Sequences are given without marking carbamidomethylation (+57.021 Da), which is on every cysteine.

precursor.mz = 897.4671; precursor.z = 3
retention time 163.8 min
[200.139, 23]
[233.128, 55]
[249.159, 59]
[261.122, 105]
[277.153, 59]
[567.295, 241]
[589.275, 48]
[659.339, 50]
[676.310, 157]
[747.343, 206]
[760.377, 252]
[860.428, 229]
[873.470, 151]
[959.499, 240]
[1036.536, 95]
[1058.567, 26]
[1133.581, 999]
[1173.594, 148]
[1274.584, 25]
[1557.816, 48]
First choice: AKIELSSAQSTDVNLPYITADATGPK
P(correct): 60%
Close rivals: another sequence or form (40%)
Fragment matches: y7 659.339, y8 760.377, y9 873.470, y10 1036.536, y11 1133.581, y11^2+ 567.295, b2 200.139, b15 1557.816, PY-28 internal 233.128, YI-28 internal 249.159, PY internal 261.122, YI internal 277.153

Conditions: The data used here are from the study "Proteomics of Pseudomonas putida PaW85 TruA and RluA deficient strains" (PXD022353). The sample under study is from Pseudomonas putida KT2440. The sample: strain: PaW85 (KT2440 isogenic); material: whole cells; genotype: rluA deletion; medium: M9 glucose + casamino acids; time: mid-log phase. The digestion used trypsin. Measured on LTQ Orbitrap XL.